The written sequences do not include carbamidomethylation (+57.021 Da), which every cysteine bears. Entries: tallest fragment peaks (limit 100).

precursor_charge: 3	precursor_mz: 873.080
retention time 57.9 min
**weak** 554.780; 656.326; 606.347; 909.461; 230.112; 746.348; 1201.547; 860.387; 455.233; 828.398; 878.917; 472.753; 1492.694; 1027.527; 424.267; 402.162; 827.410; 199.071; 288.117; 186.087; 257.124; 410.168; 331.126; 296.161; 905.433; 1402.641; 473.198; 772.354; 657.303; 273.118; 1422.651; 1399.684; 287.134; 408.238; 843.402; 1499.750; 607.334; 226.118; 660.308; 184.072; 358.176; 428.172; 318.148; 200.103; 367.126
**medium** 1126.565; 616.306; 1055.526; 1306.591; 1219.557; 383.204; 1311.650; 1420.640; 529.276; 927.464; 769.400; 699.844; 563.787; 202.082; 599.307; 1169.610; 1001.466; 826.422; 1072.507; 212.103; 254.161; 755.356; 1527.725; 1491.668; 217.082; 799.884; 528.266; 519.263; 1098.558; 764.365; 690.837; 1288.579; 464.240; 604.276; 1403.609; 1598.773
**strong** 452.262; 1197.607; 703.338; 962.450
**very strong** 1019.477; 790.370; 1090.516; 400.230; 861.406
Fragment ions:
int(NS-H2O)	184.072
int(AN)	186.087
int(SE-H2O)	199.071
int(QA)	200.103
int(NS)	202.082
int(TQ-H2O)	212.103
int(SE)	217.082
int(PQ)	226.118
int(TQ)	230.112
b2	254.161
int(AAN)	257.124
int(ANS)	273.118
int(GTQ)	287.134
int(SEA)	288.117
int(PPT)	296.161
int(PGY)	318.148
int(NSE)	331.126
y3-NH3	383.204
y3	400.230
int(ANSE)	402.162
a4	424.267
b4	452.262
b9-H2O²⁺	455.233
b9²⁺	464.240
b10-H2O²⁺	519.263
b10²⁺	528.266
y4	529.276
b11-H2O²⁺	554.780
b11²⁺	563.787
b12²⁺	599.307
int(PGYGTQ)	604.276
y5	616.306
b13²⁺	656.326
b14-H2O²⁺	690.837
b14²⁺	699.844
y6	703.338
y15²⁺	746.348
b15-H2O²⁺	755.356
b15²⁺	764.365
b7	769.400
y7-H2O	772.354
y7	790.370
b16²⁺	799.884
b8	826.422
b17²⁺	828.398
y8-H2O	843.402
y8	861.406
b18²⁺	878.917
b19-H2O²⁺	905.433
b9-H2O	909.461
b9	927.464
y9	962.450
b21²⁺	1001.466
y10	1019.477
a10	1027.527
b10	1055.526
y11-H2O	1072.507
y11	1090.516
b11	1126.565
a12	1169.610
b12	1197.607
y12-H2O	1201.547
y12	1219.557
y13-H2O	1288.579
y13	1306.591
b13	1311.650
y14-NH3	1403.609
y14	1420.640
y15	1491.668
b15	1527.725
b16	1598.773
Candidate sequences:
  RPPTPGYGTQAANSEAGTASSSEPQR (99%)
Modifications: none
Calculated mass: 2616.2164 Da
Cleavages seen: 19 of 25
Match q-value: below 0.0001
Protein: rRNA adenine N(6)-methyltransferase (LtaPh_3508900, A0A640KTY2)
Position in protein: 323-348
Organism: Leishmania tarentolae
Order taken from the database: R1-P2, P3-T4, P5-Y7, P24-R26

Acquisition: Organisms in this study: Leishmania tarentolae and Trypanosoma cruzi cruzi. The digesting enzyme was trypsin. Instrument = Q Exactive; fragmentation = HCD.